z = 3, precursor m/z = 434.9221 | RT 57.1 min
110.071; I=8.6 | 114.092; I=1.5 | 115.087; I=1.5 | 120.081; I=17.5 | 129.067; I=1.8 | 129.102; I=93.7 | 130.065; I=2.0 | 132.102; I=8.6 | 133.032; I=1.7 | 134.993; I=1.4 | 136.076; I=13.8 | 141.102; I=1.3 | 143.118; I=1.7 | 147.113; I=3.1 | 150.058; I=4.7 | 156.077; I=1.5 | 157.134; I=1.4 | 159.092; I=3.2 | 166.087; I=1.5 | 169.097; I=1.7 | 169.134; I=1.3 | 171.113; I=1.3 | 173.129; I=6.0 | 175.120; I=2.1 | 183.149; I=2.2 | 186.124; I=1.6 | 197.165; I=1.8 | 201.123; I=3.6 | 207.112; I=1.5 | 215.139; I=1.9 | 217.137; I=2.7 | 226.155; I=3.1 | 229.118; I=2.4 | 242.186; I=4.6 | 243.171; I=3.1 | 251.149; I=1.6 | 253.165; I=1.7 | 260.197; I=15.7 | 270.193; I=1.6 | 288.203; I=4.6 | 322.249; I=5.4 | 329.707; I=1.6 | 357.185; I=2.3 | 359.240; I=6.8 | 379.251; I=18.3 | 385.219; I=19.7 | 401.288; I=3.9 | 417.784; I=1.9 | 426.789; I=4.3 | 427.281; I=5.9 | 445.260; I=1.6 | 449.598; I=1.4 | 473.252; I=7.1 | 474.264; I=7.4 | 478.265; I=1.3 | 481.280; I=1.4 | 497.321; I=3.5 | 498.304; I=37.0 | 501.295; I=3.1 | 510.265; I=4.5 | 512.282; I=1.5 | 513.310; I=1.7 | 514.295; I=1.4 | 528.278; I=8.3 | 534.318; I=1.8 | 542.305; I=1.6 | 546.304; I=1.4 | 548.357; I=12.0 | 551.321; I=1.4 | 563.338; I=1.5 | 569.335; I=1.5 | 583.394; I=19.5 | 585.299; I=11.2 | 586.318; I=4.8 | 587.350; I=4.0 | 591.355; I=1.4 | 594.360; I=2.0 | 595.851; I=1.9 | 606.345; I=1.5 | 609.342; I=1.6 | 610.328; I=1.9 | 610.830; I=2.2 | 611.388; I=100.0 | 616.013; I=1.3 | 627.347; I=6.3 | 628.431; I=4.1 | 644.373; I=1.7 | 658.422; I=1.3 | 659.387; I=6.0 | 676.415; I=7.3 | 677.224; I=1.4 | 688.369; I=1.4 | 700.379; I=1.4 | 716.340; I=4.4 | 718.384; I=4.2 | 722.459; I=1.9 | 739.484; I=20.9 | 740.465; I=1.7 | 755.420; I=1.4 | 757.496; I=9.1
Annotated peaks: y1+ +L 132.102 | y2+ +R 288.203 | y3+ +L 401.288 | y4+ +F 548.357 | y5+ +Q 676.415 | b2+ +KP 226.155 | b5+ +NTS 528.278 | b6+ +V 627.347 | y1-H2O+ 114.092 | y2-H2O+ 270.193 | y5-NH3+ 659.387 | b5-H2O+ 510.265 | b6-H2O+ 609.342 | immonium F 120.081
Shortlist: {"KPNTSVQFLRL": "90%"}
Modifications: none
Formula: C59H99N17O16
Share of listed intensity explained: 14%
Bond coverage: 7 of 10
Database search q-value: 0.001
Protein: Fatty acid synthase (FASN, P49327)
Residues: 193-203
Residues the ladder does not order: K1-P2, N3-S5

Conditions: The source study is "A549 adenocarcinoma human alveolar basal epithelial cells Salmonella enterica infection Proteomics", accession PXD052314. The study covers Escherichia coli and Homo sapiens. Recorded for this sample: strain: A549; material: cells. Data were acquired on peptides that had not been treated with a protease. Acquisition: HCD on Orbitrap Exploris 480.